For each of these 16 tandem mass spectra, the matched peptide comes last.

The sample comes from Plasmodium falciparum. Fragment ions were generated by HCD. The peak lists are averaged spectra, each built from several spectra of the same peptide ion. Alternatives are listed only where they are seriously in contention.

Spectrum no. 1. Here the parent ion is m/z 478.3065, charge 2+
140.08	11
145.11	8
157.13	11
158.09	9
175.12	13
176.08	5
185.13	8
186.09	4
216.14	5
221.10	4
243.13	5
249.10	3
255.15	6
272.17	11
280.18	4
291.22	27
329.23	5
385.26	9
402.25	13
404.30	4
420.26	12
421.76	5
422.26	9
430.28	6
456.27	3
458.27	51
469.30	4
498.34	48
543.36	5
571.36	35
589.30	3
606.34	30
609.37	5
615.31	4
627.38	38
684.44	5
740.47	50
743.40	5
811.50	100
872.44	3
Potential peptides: {"(itraq4)-ALEIIPR": "almost certain"}
Modified residues: an iTRAQ 4-plex tag on the N-terminus; Theoretical neutral mass: 954.5984 Da
Fragment ions: 145.11 -> whole tag; 158.09 -> y1-17; 175.12 -> y1; 216.14 -> b1; 243.13 -> internal-LE; 255.15 -> y2-17; 272.17 -> y2; 329.23 -> b2; 385.26 -> y3; 430.28 -> a3; 458.27 -> b3; 469.30 -> parent-18^2+; 498.34 -> y4; 543.36 -> a4; 571.36 -> b4; 609.37 -> y5-18; 627.38 -> y5; 684.44 -> b5; 740.47 -> y6

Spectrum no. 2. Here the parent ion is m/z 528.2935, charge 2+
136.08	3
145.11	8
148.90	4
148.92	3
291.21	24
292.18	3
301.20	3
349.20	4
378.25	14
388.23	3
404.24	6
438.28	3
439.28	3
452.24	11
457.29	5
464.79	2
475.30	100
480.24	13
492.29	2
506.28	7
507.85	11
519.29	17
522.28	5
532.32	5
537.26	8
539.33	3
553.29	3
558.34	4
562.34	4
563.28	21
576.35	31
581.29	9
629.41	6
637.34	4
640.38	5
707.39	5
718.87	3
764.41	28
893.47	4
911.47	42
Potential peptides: {"(itraq4)-FGMTPSK(itraq4)": "almost certain"}
Modified residues: an iTRAQ 4-plex tag on the N-terminus and an iTRAQ 4-plex tag on K7; Theoretical neutral mass: 1054.5725 Da
Fragment ions: 145.11 -> whole tag; 291.21 -> y1; 292.18 -> b1; 349.20 -> b2; 378.25 -> y2; 452.24 -> a3; 457.29 -> y3-18; 475.30 -> y3; 480.24 -> b3; 519.29 -> parent-18^2+; 553.29 -> a4; 558.34 -> y4-18; 563.28 -> b4-18; 576.35 -> y4; 581.29 -> b4; 707.39 -> y5; 764.41 -> y6

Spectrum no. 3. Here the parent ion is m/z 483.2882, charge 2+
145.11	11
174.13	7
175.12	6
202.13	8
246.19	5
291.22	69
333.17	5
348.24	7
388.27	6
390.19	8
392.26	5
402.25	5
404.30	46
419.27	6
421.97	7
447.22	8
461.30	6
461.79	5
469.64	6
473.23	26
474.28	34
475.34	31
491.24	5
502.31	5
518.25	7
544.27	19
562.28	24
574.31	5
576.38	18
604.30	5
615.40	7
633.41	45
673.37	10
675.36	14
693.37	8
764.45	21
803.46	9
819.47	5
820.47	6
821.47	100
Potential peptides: {"(itraq4)-GMGTALK(itraq4)": "almost certain"}
Modified residues: an iTRAQ 4-plex tag on the N-terminus and an iTRAQ 4-plex tag on K7; Theoretical neutral mass: 964.5619 Da
Fragment ions: 145.11 -> whole tag; 291.22 -> y1; 333.17 -> b2; 390.19 -> b3; 404.30 -> y2; 473.23 -> b4-18; 474.28 -> parent-18^2+; 475.34 -> y3; 491.24 -> b4; 544.27 -> b5-18; 562.28 -> b5; 576.38 -> y4; 615.40 -> y5-18; 633.41 -> y5; 675.36 -> b6; 764.45 -> y6

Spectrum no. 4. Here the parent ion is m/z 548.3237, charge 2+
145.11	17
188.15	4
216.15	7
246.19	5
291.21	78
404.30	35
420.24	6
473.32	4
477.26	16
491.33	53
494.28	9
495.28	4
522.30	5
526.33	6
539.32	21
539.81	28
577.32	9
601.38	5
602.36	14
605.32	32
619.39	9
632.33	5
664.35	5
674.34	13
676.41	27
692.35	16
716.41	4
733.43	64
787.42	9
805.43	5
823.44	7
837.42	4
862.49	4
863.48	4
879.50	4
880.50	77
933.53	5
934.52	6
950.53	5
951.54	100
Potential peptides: {"(itraq4)-AFGGQSLK(itraq4)": "almost certain"}
Modified residues: an iTRAQ 4-plex tag on the N-terminus and an iTRAQ 4-plex tag on K8; Theoretical neutral mass: 1094.6328 Da
Fragment ions: 145.11 -> whole tag; 188.15 -> a1; 216.15 -> b1; 291.21 -> y1; 404.30 -> y2; 420.24 -> b3; 473.32 -> y3-18; 477.26 -> b4; 491.33 -> y3; 539.32 -> parent-18^2+; 539.81 -> parent-17^2+; 577.32 -> a5; 601.38 -> y4-18; 602.36 -> y4-17; 605.32 -> b5; 619.39 -> y4; 664.35 -> a6; 674.34 -> b6-18; 676.41 -> y5; 692.35 -> b6; 716.41 -> y6-17; 733.43 -> y6; 787.42 -> b7-18; 805.43 -> b7; 862.49 -> y7-18; 863.48 -> y7-17; 880.50 -> y7

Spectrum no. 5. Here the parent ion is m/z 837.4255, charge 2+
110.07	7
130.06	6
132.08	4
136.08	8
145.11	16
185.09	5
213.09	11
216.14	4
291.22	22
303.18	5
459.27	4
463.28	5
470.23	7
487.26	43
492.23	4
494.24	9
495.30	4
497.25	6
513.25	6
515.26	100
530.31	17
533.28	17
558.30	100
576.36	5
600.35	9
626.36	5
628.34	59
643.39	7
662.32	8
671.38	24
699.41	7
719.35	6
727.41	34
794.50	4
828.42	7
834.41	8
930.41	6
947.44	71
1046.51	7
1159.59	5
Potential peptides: {"(itraq4)-ASPDLVPMGEWTAR": "almost certain"}
Modified residues: an iTRAQ 4-plex tag on the N-terminus; Theoretical neutral mass: 1672.8365 Da
Fragment ions: 145.11 -> whole tag; 185.09 -> internal-SP; 213.09 -> internal-PD; 216.14 -> b1; 303.18 -> b2; 487.26 -> a4; 497.25 -> b4-18; 515.26 -> b4; 533.28 -> y4; 600.35 -> a5; 628.34 -> b5; 662.32 -> y5; 699.41 -> a6; 719.35 -> y6; 727.41 -> b6; 828.42 -> parent-18^2+; 930.41 -> y8-17; 947.44 -> y8; 1046.51 -> y9; 1159.59 -> y10

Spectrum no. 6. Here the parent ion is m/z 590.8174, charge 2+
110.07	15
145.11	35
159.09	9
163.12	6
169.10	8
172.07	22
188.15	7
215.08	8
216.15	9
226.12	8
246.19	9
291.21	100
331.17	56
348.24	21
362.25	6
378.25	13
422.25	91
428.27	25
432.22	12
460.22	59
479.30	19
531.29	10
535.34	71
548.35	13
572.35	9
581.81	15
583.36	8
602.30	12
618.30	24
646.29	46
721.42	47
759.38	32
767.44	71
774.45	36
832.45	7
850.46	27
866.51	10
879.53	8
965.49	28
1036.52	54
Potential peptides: {"(itraq4)-ADEWLMK(itraq4)": "almost certain"}
Modified residues: an iTRAQ 4-plex tag on the N-terminus and an iTRAQ 4-plex tag on K7; Theoretical neutral mass: 1179.6202 Da
Fragment ions: 145.11 -> whole tag; 159.09 -> imm. W; 188.15 -> a1; 216.15 -> b1; 291.21 -> y1; 331.17 -> b2; 422.25 -> y2; 432.22 -> a3; 460.22 -> b3; 535.34 -> y3; 581.81 -> parent-18^2+; 618.30 -> a4; 646.29 -> b4; 721.42 -> y4; 759.38 -> b5; 832.45 -> y5-18; 850.46 -> y5; 965.49 -> y6

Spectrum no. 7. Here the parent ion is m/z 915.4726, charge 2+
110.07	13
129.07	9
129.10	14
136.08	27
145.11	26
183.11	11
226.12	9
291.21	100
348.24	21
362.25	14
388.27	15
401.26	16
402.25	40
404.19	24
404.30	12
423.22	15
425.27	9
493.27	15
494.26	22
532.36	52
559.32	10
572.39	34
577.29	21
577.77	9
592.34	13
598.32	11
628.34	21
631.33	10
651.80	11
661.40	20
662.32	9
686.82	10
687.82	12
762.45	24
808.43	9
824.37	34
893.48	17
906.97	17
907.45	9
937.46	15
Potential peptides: {"(itraq4)-FMATNDLMTELQK(itraq4)": "almost certain"}
Modified residues: an iTRAQ 4-plex tag on the N-terminus and an iTRAQ 4-plex tag on K13; Theoretical neutral mass: 1828.9307 Da
Fragment ions: 145.11 -> whole tag; 291.21 -> y1; 401.26 -> y2-18; 402.25 -> y2-17; 423.22 -> b2; 494.26 -> b3; 532.36 -> y3; 577.29 -> b4-18; 661.40 -> y4; 762.45 -> y5; 824.37 -> b6; 893.48 -> y6; 906.97 -> parent-17^2+; 907.45 -> parent-17^2+ iso1; 937.46 -> b7

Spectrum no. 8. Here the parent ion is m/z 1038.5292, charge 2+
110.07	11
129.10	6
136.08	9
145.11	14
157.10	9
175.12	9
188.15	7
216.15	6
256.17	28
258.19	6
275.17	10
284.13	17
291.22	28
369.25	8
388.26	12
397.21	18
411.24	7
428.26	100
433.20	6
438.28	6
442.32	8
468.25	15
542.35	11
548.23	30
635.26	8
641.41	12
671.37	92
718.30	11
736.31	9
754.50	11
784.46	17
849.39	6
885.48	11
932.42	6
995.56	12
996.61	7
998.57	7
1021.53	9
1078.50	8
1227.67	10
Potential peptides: {"(itraq4)-AC(cam)GDSTLTQITAGLDPVGR": "almost certain"}
Modified residues: an iTRAQ 4-plex tag on the N-terminus and carbamidomethylation on C2; Theoretical neutral mass: 2075.0439 Da
Fragment ions: 129.10 -> internal-VG-28; 145.11 -> whole tag; 157.10 -> internal-VG; 175.12 -> y1; 188.15 -> a1; 216.15 -> b1; 411.24 -> y4-17; 428.26 -> y4; 433.20 -> b3; 548.23 -> b4; 635.26 -> b5; 718.30 -> b6-18; 736.31 -> b6; 849.39 -> b7; 885.48 -> y9; 932.42 -> b8-18; 998.57 -> y10; 1078.50 -> b9; 1227.67 -> y12

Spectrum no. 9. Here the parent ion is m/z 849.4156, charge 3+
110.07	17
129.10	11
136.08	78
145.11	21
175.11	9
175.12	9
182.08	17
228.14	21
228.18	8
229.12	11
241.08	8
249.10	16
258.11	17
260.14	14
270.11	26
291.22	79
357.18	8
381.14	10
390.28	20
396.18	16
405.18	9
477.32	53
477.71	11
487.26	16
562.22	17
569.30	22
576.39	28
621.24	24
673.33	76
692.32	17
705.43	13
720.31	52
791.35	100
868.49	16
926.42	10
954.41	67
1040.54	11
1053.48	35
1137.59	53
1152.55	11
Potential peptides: {"(itraq4)-DGSC(cam)GVAYVVQEPGDYEVSVK(itraq4)": "almost certain"}
Modified residues: an iTRAQ 4-plex tag on the N-terminus, carbamidomethylation on C4 and an iTRAQ 4-plex tag on K21; Theoretical neutral mass: 2545.2250 Da
Fragment ions: 136.08 -> imm. Y; 145.11 -> whole tag; 228.14 -> internal-VQ; 229.12 -> internal-EV; 258.11 -> internal-QE; 260.14 -> b1; 270.11 -> internal-PGD; 291.22 -> y1; 357.18 -> internal-VQE; 390.28 -> y2; 477.32 -> y3; 562.22 -> internal-PGDYE; 569.30 -> y9^2+; 576.39 -> y4; 621.24 -> b5; 692.32 -> a6; 705.43 -> y5; 720.31 -> b6; 791.35 -> b7; 868.49 -> y6; 926.42 -> a8; 954.41 -> b8; 1040.54 -> y8; 1053.48 -> b9; 1137.59 -> y9; 1152.55 -> b10

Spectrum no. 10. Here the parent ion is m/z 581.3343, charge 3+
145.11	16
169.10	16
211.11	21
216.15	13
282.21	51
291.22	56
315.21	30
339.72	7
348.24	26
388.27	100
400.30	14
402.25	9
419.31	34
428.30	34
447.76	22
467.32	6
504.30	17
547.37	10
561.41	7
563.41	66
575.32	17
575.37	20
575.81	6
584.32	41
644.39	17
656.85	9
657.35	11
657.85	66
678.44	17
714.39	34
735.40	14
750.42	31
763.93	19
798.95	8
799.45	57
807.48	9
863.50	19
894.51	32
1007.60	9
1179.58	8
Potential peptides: {"(itraq4)-AVLFC(cam)LSEDK(itraq4)K(itraq4)": "almost certain"}
Modified residues: an iTRAQ 4-plex tag on the N-terminus, carbamidomethylation on C5, an iTRAQ 4-plex tag on K10 and an iTRAQ 4-plex tag on K11; Theoretical neutral mass: 1740.9810 Da
Fragment ions: 145.11 -> whole tag; 216.15 -> b1; 282.21 -> y2^2+; 291.22 -> y1; 315.21 -> b2; 339.72 -> y3^2+; 400.30 -> a3; 428.30 -> b3; 447.76 -> y5^2+; 504.30 -> y6^2+; 547.37 -> a4; 563.41 -> y2; 575.32 -> parent-18^3+; 575.37 -> b4; 575.81 -> y7-17^2+; 584.32 -> y7^2+; 657.85 -> y8^2+; 678.44 -> y3; 714.39 -> y9^2+; 735.40 -> b5; 763.93 -> y10^2+; 807.48 -> y4; 894.51 -> y5; 1007.60 -> y6; 1179.58 -> b9

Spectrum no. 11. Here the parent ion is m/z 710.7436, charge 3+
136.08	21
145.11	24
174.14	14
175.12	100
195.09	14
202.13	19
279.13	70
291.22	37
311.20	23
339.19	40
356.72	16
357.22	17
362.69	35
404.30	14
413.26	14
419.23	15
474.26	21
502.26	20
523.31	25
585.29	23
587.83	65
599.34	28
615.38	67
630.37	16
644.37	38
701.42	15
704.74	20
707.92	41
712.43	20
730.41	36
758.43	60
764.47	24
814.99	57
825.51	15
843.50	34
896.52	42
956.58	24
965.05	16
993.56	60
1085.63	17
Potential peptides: {"(itraq4)-GHYTIGK(itraq4)EIIDLVLDR": "almost certain"}
Modified residues: an iTRAQ 4-plex tag on the N-terminus and an iTRAQ 4-plex tag on K7; Theoretical neutral mass: 2129.2088 Da
Fragment ions: 136.08 -> imm. Y; 145.11 -> whole tag; 174.14 -> a1; 175.12 -> y1; 202.13 -> b1; 311.20 -> a2; 339.19 -> b2; 474.26 -> a3; 502.26 -> b3; 523.31 -> b7^2+; 585.29 -> b4-18; 587.83 -> b8^2+; 615.38 -> y5; 644.37 -> b9^2+; 704.74 -> parent-18^3+; 707.92 -> y11^2+; 730.41 -> y6; 758.43 -> b11^2+; 764.47 -> y12^2+; 843.50 -> y7; 896.52 -> y14^2+; 956.58 -> y8; 965.05 -> y15^2+; 1085.63 -> y9

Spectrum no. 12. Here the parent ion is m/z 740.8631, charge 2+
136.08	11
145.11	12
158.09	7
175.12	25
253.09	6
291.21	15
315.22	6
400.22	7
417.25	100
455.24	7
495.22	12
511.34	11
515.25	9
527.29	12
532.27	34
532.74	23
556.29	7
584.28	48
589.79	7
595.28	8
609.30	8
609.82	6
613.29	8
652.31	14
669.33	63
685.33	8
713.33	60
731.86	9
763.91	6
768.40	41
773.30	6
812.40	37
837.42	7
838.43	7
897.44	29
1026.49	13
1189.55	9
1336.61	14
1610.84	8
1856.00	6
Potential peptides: {"(itraq4)-FYEEVHDLER": "almost certain"}
Modified residues: an iTRAQ 4-plex tag on the N-terminus; Theoretical neutral mass: 1479.7116 Da
Fragment ions: 136.08 -> imm. Y; 145.11 -> whole tag; 158.09 -> y1-17; 175.12 -> y1; 253.09 -> internal-HD; 400.22 -> y3-17; 417.25 -> y3; 455.24 -> b2; 495.22 -> internal-EEVH; 515.25 -> y4-17; 532.27 -> y4; 532.74 -> b7^2+; 556.29 -> a3; 584.28 -> b3; 595.28 -> y9^2+; 652.31 -> y5-17; 669.33 -> y5; 685.33 -> a4; 713.33 -> b4; 731.86 -> parent-18^2+; 768.40 -> y6; 812.40 -> b5; 897.44 -> y7; 1026.49 -> y8; 1189.55 -> y9

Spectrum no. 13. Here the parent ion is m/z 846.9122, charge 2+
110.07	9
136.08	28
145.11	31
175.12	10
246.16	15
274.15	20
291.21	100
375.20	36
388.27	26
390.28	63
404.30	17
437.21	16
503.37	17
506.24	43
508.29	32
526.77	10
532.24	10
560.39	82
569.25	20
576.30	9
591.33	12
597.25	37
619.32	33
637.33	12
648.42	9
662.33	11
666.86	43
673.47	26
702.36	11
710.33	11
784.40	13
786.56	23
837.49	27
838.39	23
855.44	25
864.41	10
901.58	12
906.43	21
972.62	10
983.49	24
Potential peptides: {"(itraq4)-EYC(cam)IQAFESFVR": "almost certain"}
Modified residues: an iTRAQ 4-plex tag on the N-terminus and carbamidomethylation on C3; Theoretical neutral mass: 1691.8099 Da
Fragment ions: 136.08 -> imm. Y; 145.11 -> whole tag; 175.12 -> y1; 246.16 -> a1; 274.15 -> b1; 437.21 -> b2; 508.29 -> y4; 569.25 -> a3; 597.25 -> b3; 619.32 -> y5-18; 637.33 -> y5; 710.33 -> b4; 784.40 -> y6; 838.39 -> b5; 855.44 -> y7; 983.49 -> y8

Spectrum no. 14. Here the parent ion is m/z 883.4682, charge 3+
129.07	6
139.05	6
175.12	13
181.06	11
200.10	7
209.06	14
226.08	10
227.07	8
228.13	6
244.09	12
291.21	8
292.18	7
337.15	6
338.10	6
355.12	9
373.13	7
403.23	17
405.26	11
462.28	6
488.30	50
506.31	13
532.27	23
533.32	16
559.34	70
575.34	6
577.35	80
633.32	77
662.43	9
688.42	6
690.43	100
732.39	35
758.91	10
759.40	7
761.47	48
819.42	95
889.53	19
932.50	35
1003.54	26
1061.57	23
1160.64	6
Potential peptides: {"(itraq4)-FLTALAQDGVINEEALSVTELDR": "almost certain"}
Modified residues: an iTRAQ 4-plex tag on the N-terminus; Theoretical neutral mass: 2647.3827 Da
Fragment ions: 175.12 -> y1; 200.10 -> internal-AQ; 228.13 -> internal-IN; 244.09 -> internal-QD; 292.18 -> b1; 355.12 -> internal-NEE-18; 373.13 -> internal-NEE; 403.23 -> y3; 405.26 -> b2; 488.30 -> b3-18; 506.31 -> b3; 532.27 -> y4; 559.34 -> b4-18; 577.35 -> b4; 633.32 -> y5; 662.43 -> a5; 690.43 -> b5; 732.39 -> y6; 761.47 -> b6; 819.42 -> y7; 889.53 -> b7; 932.50 -> y8; 1003.54 -> y9; 1061.57 -> b9; 1160.64 -> b10

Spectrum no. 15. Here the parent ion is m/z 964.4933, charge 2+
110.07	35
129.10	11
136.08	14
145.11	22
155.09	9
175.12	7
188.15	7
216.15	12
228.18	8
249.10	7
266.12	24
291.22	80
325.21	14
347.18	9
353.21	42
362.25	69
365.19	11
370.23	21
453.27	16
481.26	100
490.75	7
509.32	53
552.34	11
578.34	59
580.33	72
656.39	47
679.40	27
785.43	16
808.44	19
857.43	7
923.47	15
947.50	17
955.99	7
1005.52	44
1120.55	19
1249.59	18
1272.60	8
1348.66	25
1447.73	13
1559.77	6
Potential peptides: {"(itraq4)-AHQVVEDGYEFFAK(itraq4)": "almost certain"}
Modified residues: an iTRAQ 4-plex tag on the N-terminus and an iTRAQ 4-plex tag on K14; Theoretical neutral mass: 1926.9719 Da
Fragment ions: 110.07 -> imm. H; 136.08 -> imm. Y; 145.11 -> whole tag; 188.15 -> a1; 216.15 -> b1; 266.12 -> internal-HQ; 291.22 -> y1; 325.21 -> a2; 353.21 -> b2; 362.25 -> y2; 365.19 -> internal-HQV; 453.27 -> a3; 481.26 -> b3; 490.75 -> b8^2+; 509.32 -> y3; 552.34 -> a4; 580.33 -> b4; 656.39 -> y4; 679.40 -> b5; 785.43 -> y5; 808.44 -> b6; 923.47 -> b7; 955.99 -> parent-17^2+; 1005.52 -> y7; 1120.55 -> y8; 1249.59 -> y9; 1272.60 -> b10; 1348.66 -> y10; 1447.73 -> y11

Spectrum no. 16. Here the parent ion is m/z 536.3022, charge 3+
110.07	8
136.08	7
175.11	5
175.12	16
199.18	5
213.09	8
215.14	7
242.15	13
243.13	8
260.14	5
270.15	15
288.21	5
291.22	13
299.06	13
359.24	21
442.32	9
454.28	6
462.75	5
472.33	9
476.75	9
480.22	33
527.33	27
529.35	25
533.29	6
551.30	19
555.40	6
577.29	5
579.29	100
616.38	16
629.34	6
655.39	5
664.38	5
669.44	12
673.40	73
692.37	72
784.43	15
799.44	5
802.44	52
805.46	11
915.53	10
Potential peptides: {"(itraq4)-DYGVLLEGSGLALR": "almost certain"}
Modified residues: an iTRAQ 4-plex tag on the N-terminus; Theoretical neutral mass: 1605.8848 Da
Fragment ions: 136.08 -> imm. Y; 175.12 -> y1; 215.14 -> internal-LE-28; 242.15 -> internal-GLA; 243.13 -> internal-LE; 260.14 -> b1; 288.21 -> y2; 359.24 -> y3; 472.33 -> y4; 480.22 -> b3; 529.35 -> y5; 551.30 -> a4; 579.29 -> b4; 616.38 -> y6; 655.39 -> y7-18; 664.38 -> a5; 673.40 -> y7; 692.37 -> b5; 784.43 -> y8-18; 802.44 -> y8; 805.46 -> b6; 915.53 -> y9